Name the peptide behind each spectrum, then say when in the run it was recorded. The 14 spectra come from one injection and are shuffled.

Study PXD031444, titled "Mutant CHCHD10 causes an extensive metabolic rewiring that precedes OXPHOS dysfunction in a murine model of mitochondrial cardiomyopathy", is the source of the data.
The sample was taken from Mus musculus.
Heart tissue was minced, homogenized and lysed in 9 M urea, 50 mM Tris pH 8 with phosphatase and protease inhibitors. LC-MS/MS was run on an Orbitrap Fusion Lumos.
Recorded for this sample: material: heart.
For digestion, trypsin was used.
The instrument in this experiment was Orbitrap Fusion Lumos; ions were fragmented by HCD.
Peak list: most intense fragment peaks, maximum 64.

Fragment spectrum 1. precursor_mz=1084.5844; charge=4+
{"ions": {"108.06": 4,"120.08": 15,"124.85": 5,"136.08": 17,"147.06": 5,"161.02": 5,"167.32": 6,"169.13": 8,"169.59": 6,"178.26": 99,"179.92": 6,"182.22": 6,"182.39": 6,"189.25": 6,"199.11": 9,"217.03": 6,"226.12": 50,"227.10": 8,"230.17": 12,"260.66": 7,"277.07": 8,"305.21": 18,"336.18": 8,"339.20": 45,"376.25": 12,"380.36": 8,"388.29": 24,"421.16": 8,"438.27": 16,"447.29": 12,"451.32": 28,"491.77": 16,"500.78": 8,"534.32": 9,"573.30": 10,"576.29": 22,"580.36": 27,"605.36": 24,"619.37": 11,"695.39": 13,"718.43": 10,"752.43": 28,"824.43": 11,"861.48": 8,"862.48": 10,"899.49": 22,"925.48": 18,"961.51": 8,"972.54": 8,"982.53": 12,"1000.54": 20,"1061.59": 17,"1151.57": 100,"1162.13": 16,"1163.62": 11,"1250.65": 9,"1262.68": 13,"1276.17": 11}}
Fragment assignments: y1 +K(tmtpro) (451.32), y2 +E (580.36), y3 +D (695.39), y4 +E (824.43), y5 +T (925.48), y7 +PE (1151.57), y7++ (576.29), y8 +V (1250.65), b1 +(tmtpro)-A (376.25), b2 +A (447.29), b3 +S (534.32), b4 +A (605.36), b5 +F (752.43), b6 +F (899.49), b7 +T (1000.54), b8 +Y (1163.62), b9 +V (1262.68), b16++ (1162.13), b18++ +PM (1276.17), b7-H2O (982.53), PE-CO internal (199.11), PQ internal (226.12), PE internal (227.10), PQL internal (339.20), VPQL internal (438.27), EGK(tmtpro) internal (619.37), GK(tmtpro)PM internal (718.43), immonium F (120.08), immonium Y (136.08), whole tag (305.21)
Best candidate: (tmtpro)-AASAFFTYVSLNQEGK(tmtpro)PMPVPQLVPETEDEK(tmtpro), near certain, 99%
Elution time: 104.1 minutes

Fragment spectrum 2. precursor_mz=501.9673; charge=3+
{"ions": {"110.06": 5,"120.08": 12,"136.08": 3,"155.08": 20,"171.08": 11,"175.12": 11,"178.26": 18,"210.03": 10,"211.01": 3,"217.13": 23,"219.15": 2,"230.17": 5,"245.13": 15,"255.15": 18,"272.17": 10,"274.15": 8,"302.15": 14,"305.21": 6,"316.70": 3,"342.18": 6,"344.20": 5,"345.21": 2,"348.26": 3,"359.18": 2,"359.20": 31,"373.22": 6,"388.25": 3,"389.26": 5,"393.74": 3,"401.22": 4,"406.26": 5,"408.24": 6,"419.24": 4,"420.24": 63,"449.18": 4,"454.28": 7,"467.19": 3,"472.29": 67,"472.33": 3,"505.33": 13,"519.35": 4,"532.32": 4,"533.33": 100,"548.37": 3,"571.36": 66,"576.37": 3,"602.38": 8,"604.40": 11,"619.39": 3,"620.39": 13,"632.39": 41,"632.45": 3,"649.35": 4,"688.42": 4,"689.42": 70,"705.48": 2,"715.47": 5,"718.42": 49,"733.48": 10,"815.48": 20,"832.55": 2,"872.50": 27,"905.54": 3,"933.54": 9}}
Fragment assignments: y1 +R (175.12), y2 +P (272.17), y3 +S (359.20), y4 +L (472.29), y5 +V (571.36), y6 +F (718.42), y7 +P (815.48), y7++ (408.24), y8 +G (872.50), b1 +(tmtpro)-D (420.24), b2 +L (533.33), b3 +V (632.39), b4 +G (689.42), b6 +PF (933.54), y2-NH3 (255.15), y3-NH3 (342.18), y4-H2O (454.28), a2 (505.33), a3 (604.40), a6 (905.54), GP internal (155.08), PF-CO internal (217.13), PF internal (245.13), GPF internal (302.15), PFV internal (344.20), VGPF internal (401.22), immonium F (120.08), whole tag (305.21)
Best candidate: (tmtpro)-DLVGPFVLSPR, near certain, 99%
Elution time: 80.3 minutes

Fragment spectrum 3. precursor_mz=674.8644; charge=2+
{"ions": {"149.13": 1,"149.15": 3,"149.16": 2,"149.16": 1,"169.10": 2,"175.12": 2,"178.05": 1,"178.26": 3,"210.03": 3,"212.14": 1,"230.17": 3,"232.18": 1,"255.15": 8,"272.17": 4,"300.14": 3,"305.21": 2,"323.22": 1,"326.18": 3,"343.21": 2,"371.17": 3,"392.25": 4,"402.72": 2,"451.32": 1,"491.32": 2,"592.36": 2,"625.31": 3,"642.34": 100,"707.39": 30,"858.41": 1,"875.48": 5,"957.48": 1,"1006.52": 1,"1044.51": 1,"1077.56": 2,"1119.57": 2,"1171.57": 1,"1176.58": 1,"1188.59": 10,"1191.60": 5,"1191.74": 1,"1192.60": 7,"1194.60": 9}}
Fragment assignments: y1 +R (175.12), y2 +P (272.17), y3 +A (343.21), y6 +PAM (642.34), y8 +TD (858.41), y9 +V (957.48), b1 +(tmtpro)-S (392.25), b2 +V (491.32), b3 +T (592.36), b4 +D (707.39), b6 +PA (875.48), b7 +M (1006.52), b8 +A (1077.56), y2-NH3 (255.15), y3-NH3 (326.18), y6-NH3 (625.31), PA internal (169.10), PAM internal (300.14), PAMA internal (371.17), whole tag (305.21)
Best candidate: (tmtpro)-SVTDPAMAPR, near certain, 99%
Elution time: 28.0 minutes

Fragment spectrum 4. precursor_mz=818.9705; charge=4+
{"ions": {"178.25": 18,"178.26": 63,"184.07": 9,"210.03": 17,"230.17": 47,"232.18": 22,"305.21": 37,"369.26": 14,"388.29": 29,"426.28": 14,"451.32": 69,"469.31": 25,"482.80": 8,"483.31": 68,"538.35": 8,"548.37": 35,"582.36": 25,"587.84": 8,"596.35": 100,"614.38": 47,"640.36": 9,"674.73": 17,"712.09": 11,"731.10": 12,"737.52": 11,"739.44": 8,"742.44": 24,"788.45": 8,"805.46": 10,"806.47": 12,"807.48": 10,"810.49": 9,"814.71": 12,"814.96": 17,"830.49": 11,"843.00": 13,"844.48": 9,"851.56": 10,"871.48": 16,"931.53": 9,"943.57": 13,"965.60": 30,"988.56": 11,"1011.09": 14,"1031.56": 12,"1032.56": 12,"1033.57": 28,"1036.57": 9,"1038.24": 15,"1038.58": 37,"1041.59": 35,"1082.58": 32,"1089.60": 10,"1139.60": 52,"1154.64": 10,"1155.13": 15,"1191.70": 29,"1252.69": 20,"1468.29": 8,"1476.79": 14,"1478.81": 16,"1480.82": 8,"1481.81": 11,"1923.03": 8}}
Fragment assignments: y1 +K(tmtpro) (451.32), y2 +Y (614.38), y3 +Q (742.44), y4 +E (871.48), y6 +PN (1082.58), y7 +G (1139.60), y8 +L (1252.69), y9++ +K(tmtpro) (843.00), y12++ +PWN (1041.59), y14++ +PE (1154.64), b1 +(tmtpro)-K(tmtpro) (737.52), b1++ (369.26), b2 +N (851.56), b2++ (426.28), b3 +N (965.60), b3++ (483.31), b5 +PE (1191.70), b5++ (596.35), b9++ (1011.09), b10+++ +L (712.09), b11+++ +G (731.10), b14+++ +PNE (844.48), b5-NH3++ (587.84), precursor-NH3++++ (814.71), PWNK(tmtpro) internal (830.49), PWNK(tmtpro)L internal (943.57), whole tag (305.21), precursor-NH3++++ iso1 (814.96), y14++ iso1 (1155.13)
Best candidate: (tmtpro)-K(tmtpro)NNPEPWNK(tmtpro)LGPNEQYK(tmtpro), near certain, 99%
Elution time: 53.1 minutes

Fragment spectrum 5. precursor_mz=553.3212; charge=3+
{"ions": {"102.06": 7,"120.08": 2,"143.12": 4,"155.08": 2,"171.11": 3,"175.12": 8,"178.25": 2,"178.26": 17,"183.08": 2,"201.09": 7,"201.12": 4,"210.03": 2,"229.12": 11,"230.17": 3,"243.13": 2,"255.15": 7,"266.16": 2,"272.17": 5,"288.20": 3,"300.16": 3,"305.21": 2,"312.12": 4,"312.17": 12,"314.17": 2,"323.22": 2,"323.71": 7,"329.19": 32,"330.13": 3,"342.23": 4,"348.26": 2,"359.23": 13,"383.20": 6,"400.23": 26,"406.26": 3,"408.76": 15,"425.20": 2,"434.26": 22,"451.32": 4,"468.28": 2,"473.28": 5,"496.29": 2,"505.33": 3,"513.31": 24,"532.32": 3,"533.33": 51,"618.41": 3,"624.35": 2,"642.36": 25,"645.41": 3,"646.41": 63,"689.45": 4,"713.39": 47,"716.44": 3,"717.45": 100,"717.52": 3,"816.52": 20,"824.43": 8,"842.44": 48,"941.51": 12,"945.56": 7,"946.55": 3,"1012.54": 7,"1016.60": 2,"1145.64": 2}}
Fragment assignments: y1 +R (175.12), y2 +P (272.17), y3 +G (329.19), y4 +A (400.23), y5 +L (513.31), y6 +E (642.36), y7 +A (713.39), y8 +E (842.44), y9 +V (941.51), y10 +A (1012.54), b1 +(tmtpro)-E (434.26), b2 +V (533.33), b3 +L (646.41), b4 +A (717.45), b5 +V (816.52), b6 +E (945.56), b7 +A (1016.60), b8 +E (1145.64), y2-NH3 (255.15), y3-NH3 (312.17), y4-NH3 (383.20), y5-NH3 (496.29), y6-H2O (624.35), y8-H2O (824.43), a1 (406.26), a2 (505.33), a3 (618.41), a4 (689.45), AV-CO internal (143.12), GP internal (155.08), AV internal (171.11), EA-H2O internal (183.08), EA internal (201.09), VE-CO internal (201.12), VE internal (229.12), EL internal (243.13), AVE internal (300.16), EAE-H2O internal (312.12), AEL internal (314.17), EAE internal (330.13), immonium E (102.06), whole tag (305.21)
Best candidate: (tmtpro)-EVLAVEAELAGPR, near certain, 99%
Elution time: 76.1 minutes

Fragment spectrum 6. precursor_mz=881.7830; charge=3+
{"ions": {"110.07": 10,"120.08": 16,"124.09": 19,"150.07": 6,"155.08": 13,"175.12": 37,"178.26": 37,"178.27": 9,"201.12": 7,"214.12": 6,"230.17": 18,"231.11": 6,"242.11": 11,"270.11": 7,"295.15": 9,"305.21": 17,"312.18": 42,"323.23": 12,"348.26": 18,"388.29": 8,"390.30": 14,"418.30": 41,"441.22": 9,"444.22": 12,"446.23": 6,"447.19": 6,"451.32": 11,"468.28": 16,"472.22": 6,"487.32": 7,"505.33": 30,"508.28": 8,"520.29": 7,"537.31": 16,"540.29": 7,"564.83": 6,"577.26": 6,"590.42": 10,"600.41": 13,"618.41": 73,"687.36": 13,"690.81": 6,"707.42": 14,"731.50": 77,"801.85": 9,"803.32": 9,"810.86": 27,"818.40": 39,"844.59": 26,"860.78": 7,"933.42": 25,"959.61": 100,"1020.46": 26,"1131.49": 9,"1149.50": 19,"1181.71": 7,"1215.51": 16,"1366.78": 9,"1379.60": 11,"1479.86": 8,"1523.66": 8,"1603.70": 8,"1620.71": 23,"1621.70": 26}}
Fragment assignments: y1 +R (175.12), y2 +H (312.18), y3 +E (441.22), y4 +V (540.29), y5 +F (687.36), y6 +M (818.40), y7 +D (933.42), y8 +S (1020.46), y9 +E (1149.50), b1 +(tmtpro)-I (418.30), b2 +S (505.33), b3 +L (618.41), b4 +L (731.50), b5 +L (844.59), b6 +D (959.61), y2-NH3 (295.15), y9-H2O (1131.49), y11-CH4SO (1379.60), y13-CH4SO (1523.66), y14-CH4SO (1620.71), b2-H2O (487.32), b3-H2O (600.41), a1 (390.30), a3 (590.42), PG internal (155.08), SL internal (201.12), PGS internal (242.11), DPG internal (270.11), immonium H (110.07), immonium F (120.08), whole tag (305.21), y14-CH4SO iso1 (1621.70)
Best candidate: (tmtpro)-ISLLLDPGSFM(ox)ESDMFVEHR, very likely, 90%
Elution time: 92.7 minutes

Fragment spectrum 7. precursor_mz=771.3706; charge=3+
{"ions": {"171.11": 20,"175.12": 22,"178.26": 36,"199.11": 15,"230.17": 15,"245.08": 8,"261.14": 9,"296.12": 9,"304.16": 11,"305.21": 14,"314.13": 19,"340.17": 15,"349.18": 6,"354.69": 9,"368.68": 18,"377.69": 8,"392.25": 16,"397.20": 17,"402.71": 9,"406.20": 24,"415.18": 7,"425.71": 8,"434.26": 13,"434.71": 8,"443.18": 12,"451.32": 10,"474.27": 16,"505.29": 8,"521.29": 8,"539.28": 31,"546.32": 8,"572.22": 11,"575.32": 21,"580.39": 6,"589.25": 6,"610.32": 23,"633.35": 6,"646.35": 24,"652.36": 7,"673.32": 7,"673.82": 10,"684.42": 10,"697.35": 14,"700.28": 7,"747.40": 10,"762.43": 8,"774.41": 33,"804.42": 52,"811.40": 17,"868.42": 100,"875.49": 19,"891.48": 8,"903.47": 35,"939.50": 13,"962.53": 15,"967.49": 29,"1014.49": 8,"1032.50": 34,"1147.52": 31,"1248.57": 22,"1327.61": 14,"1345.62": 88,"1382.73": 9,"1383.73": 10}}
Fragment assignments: y1 +R (175.12), y2 +E (304.16), y4 +GL (474.27), y5 +T (575.32), y6 +A (646.35), y7 +Q (774.41), y9 +EE (1032.50), y10 +D (1147.52), y11 +T (1248.57), y12 +P (1345.62), y12++ (673.32), b1 +(tmtpro)-S (392.25), b2 +M(ox) (539.28), b3 +A (610.32), b4 +S (697.35), b6 +GG (811.40), b7 +G (868.42), b8 +V (967.49), y9-H2O (1014.49), y12-H2O (1327.61), b3-CH4SO (546.32), b4-CH4SO (633.35), b6-CH4SO (747.40), b7-CH4SO (804.42), a8 (939.50), GL internal (171.11), PT internal (199.11), DE internal (245.08), PTD-H2O internal (296.12), PTD internal (314.13), PTDE internal (443.18), PTDEE internal (572.22), PTDEEQ internal (700.28), whole tag (305.21), y12++ iso1 (673.82)
Best candidate: (tmtpro)-SM(ox)ASGGGVPTDEEQATGLER, near certain, 99%
Elution time: 30.8 minutes

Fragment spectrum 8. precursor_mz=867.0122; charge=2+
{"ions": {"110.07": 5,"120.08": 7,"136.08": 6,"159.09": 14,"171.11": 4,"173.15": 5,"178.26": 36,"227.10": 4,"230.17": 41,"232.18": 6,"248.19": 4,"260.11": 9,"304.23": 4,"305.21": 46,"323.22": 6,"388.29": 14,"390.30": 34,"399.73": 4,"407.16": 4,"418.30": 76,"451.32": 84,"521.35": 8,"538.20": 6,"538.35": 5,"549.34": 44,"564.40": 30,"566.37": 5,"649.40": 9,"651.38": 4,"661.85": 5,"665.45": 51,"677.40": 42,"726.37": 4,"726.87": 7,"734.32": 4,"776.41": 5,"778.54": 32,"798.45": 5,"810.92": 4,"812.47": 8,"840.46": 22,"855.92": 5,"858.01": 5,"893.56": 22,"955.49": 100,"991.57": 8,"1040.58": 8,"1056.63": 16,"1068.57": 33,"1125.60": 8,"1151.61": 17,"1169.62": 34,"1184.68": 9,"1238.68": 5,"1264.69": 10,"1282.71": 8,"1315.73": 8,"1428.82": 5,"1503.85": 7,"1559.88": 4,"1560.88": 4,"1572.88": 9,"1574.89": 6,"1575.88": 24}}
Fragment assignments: y1 +K(tmtpro) (451.32), y2 +I (564.40), y3 +T (665.45), y4 +I (778.54), y5 +D (893.56), y6 +Y (1056.63), y7 +Q (1184.68), y8 +M (1315.73), b1 +(tmtpro)-L (418.30), b2 +M (549.34), b3 +Q (677.40), b4 +Y (840.46), b5 +D (955.49), b6 +I (1068.57), b7 +T (1169.62), b8 +I (1282.71), b7-H2O (1151.61), b8-H2O (1264.69), a1 (390.30), a2 (521.35), a3 (649.40), a4 (812.47), a6 (1040.58), precursor-H2O++ (858.01), MQ internal (260.11), QYD internal (407.16), MQYD internal (538.20), immonium Y (136.08), whole tag (305.21)
Best candidate: (tmtpro)-LMQYDITIK(tmtpro), near certain, 99%
Elution time: 76.5 minutes

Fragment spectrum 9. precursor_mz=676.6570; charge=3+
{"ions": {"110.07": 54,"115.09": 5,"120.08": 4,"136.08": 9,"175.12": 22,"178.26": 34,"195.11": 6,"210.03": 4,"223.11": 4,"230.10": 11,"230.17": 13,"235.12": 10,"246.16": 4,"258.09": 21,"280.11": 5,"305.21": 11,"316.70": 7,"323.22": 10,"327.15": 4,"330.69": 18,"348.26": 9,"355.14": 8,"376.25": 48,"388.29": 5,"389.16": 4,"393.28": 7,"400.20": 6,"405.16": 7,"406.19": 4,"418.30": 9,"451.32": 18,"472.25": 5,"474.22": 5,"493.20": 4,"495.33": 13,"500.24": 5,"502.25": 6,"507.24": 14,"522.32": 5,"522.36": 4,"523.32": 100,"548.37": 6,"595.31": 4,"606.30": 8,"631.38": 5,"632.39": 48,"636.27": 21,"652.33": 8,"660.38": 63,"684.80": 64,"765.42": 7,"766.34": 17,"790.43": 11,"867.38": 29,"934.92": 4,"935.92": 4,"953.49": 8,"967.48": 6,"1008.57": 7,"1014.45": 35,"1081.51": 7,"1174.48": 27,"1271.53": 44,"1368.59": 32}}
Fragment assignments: y1 +R (175.12), y2 +A (246.16), y3 +C(cam) (406.19), y4 +T (507.24), y5 +V (606.30), y6 +C(cam) (766.34), y7 +T (867.38), y8 +F (1014.45), y9 +C(cam) (1174.48), y10 +P (1271.53), y10++ (636.27), y11 +P (1368.59), y11++ (684.80), b1 +(tmtpro)-A (376.25), b2 +F (523.32), b3 +H (660.38), b3++ (330.69), y3-NH3 (389.16), a1 (348.26), a2 (495.33), a3 (632.39), PP internal (195.11), PC(cam)-CO internal (230.10), HP internal (235.12), PC(cam) internal (258.09), PPC(cam) internal (355.14), PC(cam)F internal (405.16), immonium H (110.07), immonium F (120.08), whole tag (305.21)
Best candidate: (tmtpro)-AFHPPC(cam)FTC(cam)VTC(cam)AR, near certain, 99%
Elution time: 55.2 minutes

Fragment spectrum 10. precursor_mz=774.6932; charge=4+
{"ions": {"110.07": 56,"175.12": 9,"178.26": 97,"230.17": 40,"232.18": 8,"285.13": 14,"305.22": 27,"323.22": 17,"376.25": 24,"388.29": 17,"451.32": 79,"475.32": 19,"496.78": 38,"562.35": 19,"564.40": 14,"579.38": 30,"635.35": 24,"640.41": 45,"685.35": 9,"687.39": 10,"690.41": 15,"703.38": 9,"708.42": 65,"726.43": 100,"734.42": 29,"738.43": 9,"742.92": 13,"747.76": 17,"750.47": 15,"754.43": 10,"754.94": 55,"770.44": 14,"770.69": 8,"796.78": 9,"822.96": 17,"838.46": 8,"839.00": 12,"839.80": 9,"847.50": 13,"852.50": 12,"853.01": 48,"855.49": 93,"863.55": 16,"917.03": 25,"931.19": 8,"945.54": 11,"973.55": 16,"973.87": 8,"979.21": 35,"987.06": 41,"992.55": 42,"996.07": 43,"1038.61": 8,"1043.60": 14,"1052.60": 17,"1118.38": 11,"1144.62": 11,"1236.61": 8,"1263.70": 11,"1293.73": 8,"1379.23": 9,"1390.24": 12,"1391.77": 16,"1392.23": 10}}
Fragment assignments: y1 +K(tmtpro) (451.32), y2 +Q (579.38), y3 +E (708.42), y4 +F (855.49), y5 +H (992.55), y5++ (496.78), y8 +GTI (1263.70), y9 +Q (1391.77), y12++ +GPV (822.96), b1 +(tmtpro)-A (376.25), b2 +V (475.32), b3 +C(cam) (635.35), b4 +V (734.42), b5 +L (847.50), b6++ +K(tmtpro) (640.41), b8++ +GD (726.43), b9++ +G (754.94), b11++ +PV (853.01), b12++ +Q (917.03), b13++ +G (945.54), b14++ +T (996.07), b15++ +I (1052.60), b16+++ +H (747.76), b17+++ +F (796.78), b18+++ +E (839.80), y2-NH3 (562.35), y3-H2O (690.41), y4-NH3 (838.46), b14-H2O++ (987.06), b15-H2O++ (1043.60), precursor-NH3++++ (770.44), HF internal (285.13), immonium H (110.07), whole tag (305.22), precursor-NH3++++ iso1 (770.69)
Best candidate: (tmtpro)-AVC(cam)VLK(tmtpro)GDGPVQGTIHFEQK(tmtpro), near certain, 99%
Elution time: 63.2 minutes

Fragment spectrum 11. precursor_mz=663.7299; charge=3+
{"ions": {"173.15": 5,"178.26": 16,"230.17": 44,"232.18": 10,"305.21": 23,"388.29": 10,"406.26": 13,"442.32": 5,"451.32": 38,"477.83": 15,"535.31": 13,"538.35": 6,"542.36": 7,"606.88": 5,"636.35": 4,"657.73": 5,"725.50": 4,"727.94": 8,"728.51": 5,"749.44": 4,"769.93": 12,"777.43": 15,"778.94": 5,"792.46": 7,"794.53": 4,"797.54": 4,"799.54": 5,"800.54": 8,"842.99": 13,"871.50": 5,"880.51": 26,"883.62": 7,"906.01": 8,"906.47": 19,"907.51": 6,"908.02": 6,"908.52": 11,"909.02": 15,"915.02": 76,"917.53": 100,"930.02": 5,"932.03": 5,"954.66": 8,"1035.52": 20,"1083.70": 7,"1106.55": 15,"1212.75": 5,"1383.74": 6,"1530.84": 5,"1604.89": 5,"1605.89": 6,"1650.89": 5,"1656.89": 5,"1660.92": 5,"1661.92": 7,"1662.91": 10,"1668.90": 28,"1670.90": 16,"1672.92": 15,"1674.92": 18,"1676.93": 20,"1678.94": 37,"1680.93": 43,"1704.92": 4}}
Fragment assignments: y1 +K(tmtpro) (451.32), y2 +K(tmtpro) (883.62), y2++ (442.32), y3 +A (954.66), y3++ (477.83), y4 +E (1083.70), y4++ (542.36), y5 +E (1212.75), y5++ (606.88), y7++ +EL (727.94), y8++ +E (792.46), b1 +(tmtpro)-T (406.26), b2 +E (535.31), b4 +EL (777.43), b5 +E (906.47), b6 +E (1035.52), b7 +A (1106.55), b8++ +K(tmtpro) (769.93), a3 (636.35), a4 (749.44), precursor-H2O+++ (657.73), whole tag (305.21)
Best candidate: (tmtpro)-TEELEEAK(tmtpro)K(tmtpro), near certain, 99%
Elution time: 37.6 minutes

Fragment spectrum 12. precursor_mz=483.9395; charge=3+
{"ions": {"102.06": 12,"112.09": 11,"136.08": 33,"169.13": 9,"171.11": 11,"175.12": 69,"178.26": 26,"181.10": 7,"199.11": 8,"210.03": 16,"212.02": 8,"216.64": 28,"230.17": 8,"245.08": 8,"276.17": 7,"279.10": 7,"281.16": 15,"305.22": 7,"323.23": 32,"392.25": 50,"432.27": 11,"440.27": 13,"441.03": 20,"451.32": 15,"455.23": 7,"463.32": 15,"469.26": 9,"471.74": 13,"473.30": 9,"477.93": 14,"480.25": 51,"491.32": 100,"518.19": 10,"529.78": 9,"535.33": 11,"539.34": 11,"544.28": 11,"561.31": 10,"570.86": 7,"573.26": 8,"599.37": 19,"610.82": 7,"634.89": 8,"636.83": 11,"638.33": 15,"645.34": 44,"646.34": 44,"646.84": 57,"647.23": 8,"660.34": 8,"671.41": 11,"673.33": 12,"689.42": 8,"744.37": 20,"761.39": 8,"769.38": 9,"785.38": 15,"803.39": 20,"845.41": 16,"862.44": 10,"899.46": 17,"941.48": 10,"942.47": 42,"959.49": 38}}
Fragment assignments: y1 +R (175.12), y3 +TR (432.27), y3++ (216.64), y4 +E (561.31), y4++ (281.16), y6 +AE (761.39), y7 +T (862.44), y8 +P (959.49), y8++ (480.25), y9++ +V (529.78), b1 +(tmtpro)-S (392.25), b2 +V (491.32), b4 +PT (689.42), y4-NH3 (544.28), y5-NH3 (673.33), y6-NH3 (744.37), y7-NH3 (845.41), y8-H2O (941.48), y8-NH3 (942.47), y8-NH3++ (471.74), b2-H2O (473.30), b4-H2O (671.41), a2 (463.32), precursor-H2O+++ (477.93), PT-CO internal (171.11), PT-H2O internal (181.10), PT internal (199.11), immonium E (102.06), immonium R-NH3 (112.09), whole tag (305.22)
Best candidate: (tmtpro)-SVPTAEETRR, near certain, 99%
Elution time: 13.9 minutes

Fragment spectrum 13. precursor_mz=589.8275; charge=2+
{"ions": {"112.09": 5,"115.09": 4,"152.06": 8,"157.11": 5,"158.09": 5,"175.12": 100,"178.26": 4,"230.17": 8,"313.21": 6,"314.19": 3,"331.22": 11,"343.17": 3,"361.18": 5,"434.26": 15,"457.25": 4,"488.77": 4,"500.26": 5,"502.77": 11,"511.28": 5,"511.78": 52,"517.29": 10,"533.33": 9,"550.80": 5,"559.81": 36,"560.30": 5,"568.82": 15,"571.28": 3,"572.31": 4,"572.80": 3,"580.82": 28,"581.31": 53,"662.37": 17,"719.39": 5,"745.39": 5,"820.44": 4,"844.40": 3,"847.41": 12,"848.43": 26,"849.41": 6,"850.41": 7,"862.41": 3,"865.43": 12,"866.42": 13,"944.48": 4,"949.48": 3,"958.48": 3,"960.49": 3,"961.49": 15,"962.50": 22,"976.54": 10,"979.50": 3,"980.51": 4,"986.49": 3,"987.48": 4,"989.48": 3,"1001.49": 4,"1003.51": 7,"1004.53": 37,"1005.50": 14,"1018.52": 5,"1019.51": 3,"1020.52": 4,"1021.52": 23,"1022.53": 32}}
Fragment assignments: y1 +R (175.12), y2 +R (331.22), y4 +GE (517.29), y6 +VE (745.39), b1 +(tmtpro)-E (434.26), b2 +V (533.33), b3 +E (662.37), b4 +G (719.39), b5 +E (848.43), b6 +R (1004.53), b6++ (502.77), y1-H2O (157.11), y1-NH3 (158.09), y2-H2O (313.21), y2-NH3 (314.19), y4-NH3 (500.26), a5 (820.44), a6 (976.54), precursor-H2O++ (580.82), precursor-NH3++ (581.31), GER internal (343.17), immonium R-NH3 (112.09)
Best candidate: (tmtpro)-EVEGERR, near certain, 99%
Elution time: 9.6 minutes

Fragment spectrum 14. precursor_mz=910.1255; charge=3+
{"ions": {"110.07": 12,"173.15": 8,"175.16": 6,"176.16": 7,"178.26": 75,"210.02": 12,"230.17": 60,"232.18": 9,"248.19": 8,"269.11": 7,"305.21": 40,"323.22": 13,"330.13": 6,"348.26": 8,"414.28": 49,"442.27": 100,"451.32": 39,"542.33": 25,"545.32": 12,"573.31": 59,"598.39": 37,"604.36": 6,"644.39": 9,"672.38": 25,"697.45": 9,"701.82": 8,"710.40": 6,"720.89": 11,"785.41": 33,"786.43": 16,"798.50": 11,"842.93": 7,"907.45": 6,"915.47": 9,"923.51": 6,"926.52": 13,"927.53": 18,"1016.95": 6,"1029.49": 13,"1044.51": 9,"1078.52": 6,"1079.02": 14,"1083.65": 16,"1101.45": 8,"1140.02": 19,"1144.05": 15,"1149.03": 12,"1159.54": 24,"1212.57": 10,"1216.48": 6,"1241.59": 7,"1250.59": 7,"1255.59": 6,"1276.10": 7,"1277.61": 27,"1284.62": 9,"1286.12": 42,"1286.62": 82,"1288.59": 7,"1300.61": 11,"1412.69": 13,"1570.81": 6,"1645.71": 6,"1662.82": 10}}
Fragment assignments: y1 +K(tmtpro) (451.32), y2 +F (598.39), y3 +V (697.45), y4 +T (798.50), y6 +RE (1083.65), y6++ (542.33), y9++ +NQD (720.89), y10++ +E (785.41), y11++ +D (842.93), y12++ +E (907.45), y15++ +VNE (1078.52), y16++ +M (1144.05), b1 +(tmtpro)-H (442.27), b2 +M (573.31), b3 +V (672.38), b4 +N (786.43), b5 +E (915.47), b6 +E (1044.51), b7 +D (1159.54), b8 +E (1288.59), b9++ +N (701.82), b11 +QD (1645.71), a1 (414.28), a2 (545.32), a3 (644.39), immonium H (110.07), whole tag (305.21), y15++ iso1 (1079.02)
Best candidate: (tmtpro)-HMVNEEDENQDRETVFK(tmtpro), near certain, 99%
Elution time: 34.8 minutes